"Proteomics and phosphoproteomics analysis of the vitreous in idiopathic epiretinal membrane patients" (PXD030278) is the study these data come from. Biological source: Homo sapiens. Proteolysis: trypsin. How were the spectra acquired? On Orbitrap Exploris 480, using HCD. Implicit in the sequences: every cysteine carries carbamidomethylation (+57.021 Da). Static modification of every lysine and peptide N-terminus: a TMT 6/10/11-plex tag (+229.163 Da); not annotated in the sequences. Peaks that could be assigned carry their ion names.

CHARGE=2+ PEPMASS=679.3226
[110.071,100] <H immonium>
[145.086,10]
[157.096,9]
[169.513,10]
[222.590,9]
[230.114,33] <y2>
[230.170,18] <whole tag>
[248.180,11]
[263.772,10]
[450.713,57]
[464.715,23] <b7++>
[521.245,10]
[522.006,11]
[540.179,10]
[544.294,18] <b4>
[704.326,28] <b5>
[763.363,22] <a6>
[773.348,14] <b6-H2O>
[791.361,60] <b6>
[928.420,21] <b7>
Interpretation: EGGACSHLSPN [0.99]
Modified residues: only the fixed ones; Formula: C52[13C]4H89N16[15N]O20S; Calculated monoisotopic mass: 1356.6295 Da; Precursor error: +0.8 ppm; Matched intensity: 70%; Cleavages seen: 5 of 10; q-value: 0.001; Protein: Semaphorin-6A (SEMA6A, Q9H2E6); Neutral mass: 1356.631 Da; Order taken from the database: E1-A4, L8-S9, P10-N11